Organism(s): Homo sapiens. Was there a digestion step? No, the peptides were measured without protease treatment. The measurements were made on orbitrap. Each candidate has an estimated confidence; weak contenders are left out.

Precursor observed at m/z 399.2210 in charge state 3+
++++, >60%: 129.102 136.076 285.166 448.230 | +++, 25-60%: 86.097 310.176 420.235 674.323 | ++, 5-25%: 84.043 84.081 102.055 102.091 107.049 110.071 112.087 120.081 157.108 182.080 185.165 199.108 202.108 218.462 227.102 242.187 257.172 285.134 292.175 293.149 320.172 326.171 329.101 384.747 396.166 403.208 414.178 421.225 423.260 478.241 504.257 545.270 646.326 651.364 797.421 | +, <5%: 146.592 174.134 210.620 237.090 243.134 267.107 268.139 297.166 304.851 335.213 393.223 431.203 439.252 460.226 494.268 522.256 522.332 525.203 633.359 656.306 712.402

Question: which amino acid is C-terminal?
Y, that is, tyrosine.

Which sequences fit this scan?
RQYPEVIKY
Certainty: 99%
Next best: none close

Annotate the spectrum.
182.080,y1
310.176,y2
423.260,y3
522.332,y4
651.364,y5
285.166,b2
448.230,b3
674.323,b5
293.149,y2-NH3
633.359,y5-H2O
268.139,b2-NH3
431.203,b3-NH3
656.306,b5-H2O
257.172,a2
420.235,a3
646.326,a5
199.108,internal-PE-CO
227.102,internal-PE
242.187,internal-IK
326.171,internal-PEV
439.252,internal-PEVI
84.081,immonium K-NH3
86.097,immonium L/I
102.055,immonium E
112.087,immonium R-NH3
136.076,immonium Y

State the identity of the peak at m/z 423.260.
At m/z 423.260: y3, corresponding to the last 3 residues (IKY), charge 1+.